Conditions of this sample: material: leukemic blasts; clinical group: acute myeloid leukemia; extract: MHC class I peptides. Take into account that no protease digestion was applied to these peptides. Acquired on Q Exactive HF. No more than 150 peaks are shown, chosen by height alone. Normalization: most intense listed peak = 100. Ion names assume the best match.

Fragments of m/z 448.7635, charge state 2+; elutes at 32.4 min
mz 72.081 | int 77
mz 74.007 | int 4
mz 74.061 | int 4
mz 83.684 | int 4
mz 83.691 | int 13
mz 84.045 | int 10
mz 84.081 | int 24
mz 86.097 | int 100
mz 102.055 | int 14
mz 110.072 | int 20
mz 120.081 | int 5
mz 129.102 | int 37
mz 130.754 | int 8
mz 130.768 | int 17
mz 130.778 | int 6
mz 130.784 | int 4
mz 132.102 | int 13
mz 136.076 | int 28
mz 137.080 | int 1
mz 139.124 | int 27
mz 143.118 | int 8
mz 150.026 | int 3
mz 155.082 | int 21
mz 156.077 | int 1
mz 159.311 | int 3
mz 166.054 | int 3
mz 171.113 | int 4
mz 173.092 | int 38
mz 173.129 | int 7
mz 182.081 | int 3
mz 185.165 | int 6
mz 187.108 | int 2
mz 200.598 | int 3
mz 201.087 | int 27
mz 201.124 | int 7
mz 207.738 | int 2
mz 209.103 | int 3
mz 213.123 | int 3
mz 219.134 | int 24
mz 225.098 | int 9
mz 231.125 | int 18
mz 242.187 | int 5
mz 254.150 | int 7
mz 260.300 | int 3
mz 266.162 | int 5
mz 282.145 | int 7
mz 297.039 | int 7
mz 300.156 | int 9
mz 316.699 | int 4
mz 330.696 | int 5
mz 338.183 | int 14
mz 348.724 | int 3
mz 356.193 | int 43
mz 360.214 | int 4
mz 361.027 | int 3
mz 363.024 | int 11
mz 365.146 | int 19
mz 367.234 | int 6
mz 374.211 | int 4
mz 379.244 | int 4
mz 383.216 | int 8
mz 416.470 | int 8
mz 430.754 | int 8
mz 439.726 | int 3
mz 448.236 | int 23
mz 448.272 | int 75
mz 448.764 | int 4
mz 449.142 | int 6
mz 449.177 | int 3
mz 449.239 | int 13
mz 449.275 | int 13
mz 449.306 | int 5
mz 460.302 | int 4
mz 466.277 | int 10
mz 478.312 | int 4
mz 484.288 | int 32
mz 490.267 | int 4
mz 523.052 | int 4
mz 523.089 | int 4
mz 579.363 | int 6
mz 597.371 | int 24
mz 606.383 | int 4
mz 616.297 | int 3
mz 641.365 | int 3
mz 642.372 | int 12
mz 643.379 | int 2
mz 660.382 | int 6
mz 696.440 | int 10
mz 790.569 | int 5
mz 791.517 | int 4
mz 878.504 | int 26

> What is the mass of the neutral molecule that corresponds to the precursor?
Multiplying (m/z − 1.00728) by 2 gives a neutral mass of 895.512 Da.

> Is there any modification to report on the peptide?
No.

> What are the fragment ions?
86.097 [imm(L/I)] | 72.081 [imm(V)] | 356.193 [y3] | 173.092 [a2] | 484.288 [y4] | 201.087 [b2] | 219.134 [y2] | 597.371 [y5] | 84.081 [imm(K-17)] | 110.072 [imm(H)] | 102.055 [a1] | 338.183 [y3-18] | 132.102 [y1] | 466.277 [y4-18] | 696.440 [y6] | 84.045 [imm(E-18)] | 300.156 [b3] | 225.098 [internal-HS] | 383.216 [b7^2] | 143.118 [internal-AV-28] | 282.145 [b3-18] | 201.124 [y2-18] | 660.382 [b6-18] | 579.363 [y5-18] | 266.162 [internal-KH] | 330.696 [b6-18^2] | 242.187 [internal-IK] | 374.211 [b7-18^2] | 478.312 [internal-VIKH] | 379.244 [internal-IKH] | 171.113 [internal-AV] | 448.764 [parent^2] | 348.724 [y6^2]

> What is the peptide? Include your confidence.
EAVIKHSL (99%)

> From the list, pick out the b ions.
b2, b3 and b7.

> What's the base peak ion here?
The peak at m/z 86.097 is imm(L/I): the immonium ion of leucine or isoleucine.

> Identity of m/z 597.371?
m/z 597.371 is due to y5, that is, the last 5 residues (IKHSL), charge 1+.

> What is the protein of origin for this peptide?
Pumilio homolog 3 (PUM3, Q15397), residues 320 to 327.